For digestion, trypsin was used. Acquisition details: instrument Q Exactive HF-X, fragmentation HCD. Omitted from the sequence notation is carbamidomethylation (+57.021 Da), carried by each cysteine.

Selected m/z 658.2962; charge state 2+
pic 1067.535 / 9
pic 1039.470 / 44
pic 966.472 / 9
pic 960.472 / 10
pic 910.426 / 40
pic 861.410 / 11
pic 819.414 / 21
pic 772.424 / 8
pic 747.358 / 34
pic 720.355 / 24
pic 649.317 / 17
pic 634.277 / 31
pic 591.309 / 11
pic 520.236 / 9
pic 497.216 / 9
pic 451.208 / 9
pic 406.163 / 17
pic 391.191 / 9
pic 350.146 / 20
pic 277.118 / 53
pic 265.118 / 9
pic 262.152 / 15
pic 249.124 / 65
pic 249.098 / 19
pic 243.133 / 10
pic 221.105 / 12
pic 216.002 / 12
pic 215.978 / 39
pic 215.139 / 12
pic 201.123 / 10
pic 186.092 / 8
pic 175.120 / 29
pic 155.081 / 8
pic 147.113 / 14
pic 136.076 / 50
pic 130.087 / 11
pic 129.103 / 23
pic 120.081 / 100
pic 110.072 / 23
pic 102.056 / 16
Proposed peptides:
1. FEEYLNEESR 99%
Modifications: none | Formula: C57H82N14O22 | Monoisotopic mass: 1314.5728 Da | Precursor error: +3.8 ppm | Explained intensity: 58% | Order taken from the database: F1-E2
What each peak is: 175.120 -> y1, 262.152 -> y2, 391.191 -> y3, 520.236 -> y4, 634.277 -> y5, 747.358 -> y6, 910.426 -> y7, 1039.470 -> y8, 277.118 -> b2, 406.163 -> b3, 249.124 -> a2, 102.056 -> immonium E, 120.081 -> immonium F, 136.076 -> immonium Y